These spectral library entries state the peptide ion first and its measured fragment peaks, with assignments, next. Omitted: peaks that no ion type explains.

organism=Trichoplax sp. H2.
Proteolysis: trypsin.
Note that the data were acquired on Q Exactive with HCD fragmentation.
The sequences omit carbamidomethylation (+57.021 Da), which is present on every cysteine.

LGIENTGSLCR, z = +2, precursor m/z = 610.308
86.097[100] imm. L/I
87.056[2] imm. N
102.055[6] imm. E
143.118[7] a2
159.075[2] int TG
171.113[7] b2
173.128[16] int SL-28
175.119[11] y1
183.113[4] int SL-18
201.123[9] int SL
215.138[5] int IE-28
216.097[4] int NT
243.134[2] int IE
244.092[4] int EN
284.196[5] b3
300.155[2] int GIE
335.147[4] y2
395.189[1] y7-18(2+)
413.239[2] b4
592.287[11] y5
693.333[6] y6
790.345[4] y7-17
807.371[14] y7
918.399[2] y8-18
919.397[2] y8-17
936.416[11] y8
Estimated confidence: 99%